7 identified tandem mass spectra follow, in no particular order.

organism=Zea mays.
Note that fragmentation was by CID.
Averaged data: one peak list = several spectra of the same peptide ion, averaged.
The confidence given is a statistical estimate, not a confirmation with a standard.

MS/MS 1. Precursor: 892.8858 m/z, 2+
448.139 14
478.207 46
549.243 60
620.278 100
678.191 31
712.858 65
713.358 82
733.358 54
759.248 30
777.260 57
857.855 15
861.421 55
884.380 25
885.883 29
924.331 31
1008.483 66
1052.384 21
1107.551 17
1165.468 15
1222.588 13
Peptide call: AC[Carbamidomethyl]SEDDVFQIAASDEK
Confidence: 99%
Fragment matches: 620.278 (y6), 1008.483 (y9), 549.243 (y5), 777.260 (b7), 861.421 (y8), 733.358 (y7), 478.207 (y4), 678.191 (b6), 924.331 (b8), 759.248 (b7-18), 1052.384 (b9), 1107.551 (y10), 1165.468 (b10), 448.139 (b4), 1222.588 (y11)

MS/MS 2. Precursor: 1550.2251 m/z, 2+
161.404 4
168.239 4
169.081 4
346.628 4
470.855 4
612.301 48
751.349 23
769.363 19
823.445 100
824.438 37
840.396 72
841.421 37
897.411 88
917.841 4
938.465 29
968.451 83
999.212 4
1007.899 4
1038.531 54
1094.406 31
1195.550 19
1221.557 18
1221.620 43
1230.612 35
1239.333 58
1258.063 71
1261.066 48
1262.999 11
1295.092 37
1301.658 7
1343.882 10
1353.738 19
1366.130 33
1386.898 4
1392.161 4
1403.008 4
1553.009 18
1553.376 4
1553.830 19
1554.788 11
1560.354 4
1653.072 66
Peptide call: AVEVDAPSAGAPEPEEAEEPSVDFAFVSPR
Confidence: 90%
Fragment matches: 823.445 (y7), 897.411 (b10), 968.451 (b11), 840.396 (b9), 1258.063 (y24^2), 1221.620 (y11), 824.438 (y7 isotope), 938.465 (y8), 751.349 (b8-18), 769.363 (b8)

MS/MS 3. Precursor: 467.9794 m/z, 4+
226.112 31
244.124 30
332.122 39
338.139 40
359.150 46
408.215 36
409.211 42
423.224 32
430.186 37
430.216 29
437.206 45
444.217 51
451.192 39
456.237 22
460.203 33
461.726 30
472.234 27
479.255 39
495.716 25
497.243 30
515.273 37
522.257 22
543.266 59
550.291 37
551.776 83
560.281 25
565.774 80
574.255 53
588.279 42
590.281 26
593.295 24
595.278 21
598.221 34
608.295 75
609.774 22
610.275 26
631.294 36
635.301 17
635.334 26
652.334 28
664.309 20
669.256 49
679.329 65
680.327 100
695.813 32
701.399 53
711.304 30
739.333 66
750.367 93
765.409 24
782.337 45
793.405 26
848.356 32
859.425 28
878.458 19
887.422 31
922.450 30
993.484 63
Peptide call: DKDLAHIEAHMEAFNK
Confidence: 99%
Fragment matches: 680.327 (b6), 565.774 (b10^2), 608.295 (y5), 739.333 (y6), 993.484 (b9), 543.266 (b5), 359.150 (b3), 437.206 (DLAH internal), 338.139 (EAH internal), 479.255 (y4), 332.122 (MEA internal), 515.273 (a5), 430.186 (y7-17^2), 631.294 (b11^2), 408.215 (y3), 695.813 (b12^2), 226.112 (b2-18), 922.450 (b8), 497.243 (b9^2), 244.124 (b2), 461.726 (b8^2), 652.334 (a6), 472.234 (b4), 793.405 (b7), 590.281 (y5-18), 765.409 (a7), 595.278 (y10^2)

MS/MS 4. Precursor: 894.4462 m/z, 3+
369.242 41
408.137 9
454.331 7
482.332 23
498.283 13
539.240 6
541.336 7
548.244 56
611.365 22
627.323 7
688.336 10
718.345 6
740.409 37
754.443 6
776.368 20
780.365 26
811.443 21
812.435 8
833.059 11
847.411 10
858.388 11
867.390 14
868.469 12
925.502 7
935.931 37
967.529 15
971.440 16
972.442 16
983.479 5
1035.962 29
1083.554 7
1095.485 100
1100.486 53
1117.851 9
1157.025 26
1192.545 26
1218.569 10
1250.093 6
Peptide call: ALLALEEAGVDYELVPMSPQAGDHR
Confidence: 90%
Fragment matches: 1095.485 (y10), 548.244 (y10^2), 1100.486 (y20^2), 369.242 (b4), 935.931 (y17^2), 740.409 (b7), 1035.962 (y19^2), 1157.025 (y21^2), 1192.545 (y22^2), 780.365 (y7), 482.332 (b5), 611.365 (b6), 811.443 (b8), 971.440 (y18^2), 967.529 (b10), 867.390 (y8), 868.469 (b9), 833.059 (y23^3), 408.137 (DYE internal), 812.435 (b8 isotope), 454.331 (a5), 539.240 (y10-18^2)

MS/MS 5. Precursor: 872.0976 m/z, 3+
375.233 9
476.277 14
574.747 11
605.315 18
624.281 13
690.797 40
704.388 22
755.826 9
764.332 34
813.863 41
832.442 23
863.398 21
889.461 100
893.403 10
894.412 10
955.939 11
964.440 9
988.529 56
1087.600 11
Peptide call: DGPHEPFIADSVDFVVGQVETLSR
Confidence: 90%
Fragment matches: 889.461 (y8), 988.529 (y9), 813.863 (b15^2), 690.797 (b13^2), 764.332 (b14^2), 832.442 (y7), 704.388 (y6), 863.398 (b16^2), 605.315 (y5), 476.277 (y4), 624.281 (b12-18^2), 955.939 (b18^2), 574.747 (b11-18^2), 1087.600 (y10), 894.412 (b8 isotope), 893.403 (b8), 375.233 (y3), 964.440 (b9)

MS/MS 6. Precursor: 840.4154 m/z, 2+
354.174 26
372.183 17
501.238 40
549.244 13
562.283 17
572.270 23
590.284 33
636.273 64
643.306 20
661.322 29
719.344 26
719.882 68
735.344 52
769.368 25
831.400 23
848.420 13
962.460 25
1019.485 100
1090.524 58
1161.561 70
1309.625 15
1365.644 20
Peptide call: AATAGFAAGNIVSESGEK
Confidence: 99%
Fragment matches: 1019.485 (y10), 1161.561 (y12), 636.273 (y6), 1090.524 (y11), 735.344 (y7), 501.238 (b6-18), 590.284 (b7), 661.322 (b8), 354.174 (b5-18), 962.460 (y9), 769.368 (y16^2), 831.400 (p-18^2), 572.270 (b7-18), 643.306 (b8-18), 1365.644 (y14), 372.183 (b5), 562.283 (a7), 549.244 (y5), 848.420 (y8)

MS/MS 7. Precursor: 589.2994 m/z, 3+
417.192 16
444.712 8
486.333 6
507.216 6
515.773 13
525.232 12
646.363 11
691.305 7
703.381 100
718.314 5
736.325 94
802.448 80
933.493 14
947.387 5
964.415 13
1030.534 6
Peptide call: AAGHTSPNPMVGC[Carbamidomethyl]VIVR
Confidence: 90%
Fragment matches: 703.381 (y6), 736.325 (b8), 802.448 (y7), 417.192 (b9^2), 933.493 (y8), 964.415 (b10), 515.773 (y9^2), 525.232 (b6), 646.363 (y5), 486.333 (y4), 1030.534 (y9), 947.387 (b10-17), 718.314 (b8-18)